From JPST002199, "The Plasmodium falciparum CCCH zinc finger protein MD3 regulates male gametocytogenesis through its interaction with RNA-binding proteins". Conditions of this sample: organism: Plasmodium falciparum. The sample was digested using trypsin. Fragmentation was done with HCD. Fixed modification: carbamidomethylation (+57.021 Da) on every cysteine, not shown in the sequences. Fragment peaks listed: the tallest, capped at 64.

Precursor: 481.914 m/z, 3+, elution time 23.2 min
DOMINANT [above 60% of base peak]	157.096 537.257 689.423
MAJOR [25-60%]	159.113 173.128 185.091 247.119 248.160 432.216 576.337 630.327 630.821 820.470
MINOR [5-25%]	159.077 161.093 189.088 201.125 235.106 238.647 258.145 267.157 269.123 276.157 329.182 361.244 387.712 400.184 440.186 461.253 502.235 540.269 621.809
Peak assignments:
157.096  a2+
161.093  internal ST-CO
185.091  b2+
189.088  internal ST
248.160  y2+
329.182  internal ITN
361.244  y3+
400.184  internal PSTN
576.337  y5+
621.809  y11-NH3++
630.327  y11++
689.423  y6+
820.470  y7+
Peptide matches:
1. SPSTNHMITNLTK [0.99]
Molecular formula: C60H102N18O21S
Theoretical neutral mass: 1442.7188 Da
Explained intensity: 50%
Precursor neutral mass: 1442.720 Da
Specificity: one end was not made by the enzyme
Order taken from the database: S1-P2, S3-H6, T9-N10, T12-K13